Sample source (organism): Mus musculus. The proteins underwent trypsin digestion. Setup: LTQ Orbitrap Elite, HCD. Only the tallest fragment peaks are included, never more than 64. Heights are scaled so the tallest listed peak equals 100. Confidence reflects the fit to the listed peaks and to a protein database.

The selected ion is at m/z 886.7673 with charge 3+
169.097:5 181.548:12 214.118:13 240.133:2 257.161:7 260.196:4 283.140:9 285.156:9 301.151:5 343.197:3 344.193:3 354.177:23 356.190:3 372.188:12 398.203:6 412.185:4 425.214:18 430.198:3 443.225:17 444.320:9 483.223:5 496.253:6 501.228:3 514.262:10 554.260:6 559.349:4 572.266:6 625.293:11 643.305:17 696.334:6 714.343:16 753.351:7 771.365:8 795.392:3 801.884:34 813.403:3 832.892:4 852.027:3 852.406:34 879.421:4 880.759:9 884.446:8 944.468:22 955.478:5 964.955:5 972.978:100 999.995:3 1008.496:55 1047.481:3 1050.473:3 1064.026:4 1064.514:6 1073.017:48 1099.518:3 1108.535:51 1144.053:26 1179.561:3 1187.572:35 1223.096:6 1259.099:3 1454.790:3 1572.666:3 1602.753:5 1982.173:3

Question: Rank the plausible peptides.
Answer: AAAASAAEAGIATPGTEGERDSDDALLK [99%]

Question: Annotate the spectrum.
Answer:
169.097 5 none
181.548 12 none
214.118 13 b3
240.133 2 none
257.161 7 a4
260.196 4 y2
283.140 9 none
285.156 9 b4
301.151 5 int AAAS
343.197 3 int GIAT
344.193 3 a5
354.177 23 b5-H2O
356.190 3 none
372.188 12 b5
398.203 6 none
412.185 4 none
425.214 18 b6-H2O
430.198 3 none
443.225 17 b6
444.320 9 y4
483.223 5 none
496.253 6 b7-H2O
501.228 3 none
514.262 10 b7
554.260 6 none
559.349 4 y5
572.266 6 none
625.293 11 b8-H2O
643.305 17 b8
696.334 6 b9-H2O
714.343 16 b9
753.351 7 y14 2+
771.365 8 b10
795.392 3 none
801.884 34 y15 2+
813.403 3 none
832.892 4 none
852.027 3 none
852.406 34 y16 2+
879.421 4 y17-NH3 2+
880.759 9 parent-H2O 3+
884.446 8 b11
944.468 22 y18 2+
955.478 5 b12
964.955 5 none
972.978 100 y19 2+
999.995 3 none
1008.496 55 y20 2+
1047.481 3 none
1050.473 3 b23 2+
1064.026 4 none
1064.514 6 y21-NH3 2+
1073.017 48 y21 2+
1099.518 3 none
1108.535 51 y22 2+
1144.053 26 y23 2+
1179.561 3 none
1187.572 35 y24 2+
1223.096 6 y25 2+
1259.099 3 none
1454.790 3 none
1572.666 3 none
1602.753 5 y15
1982.173 3 none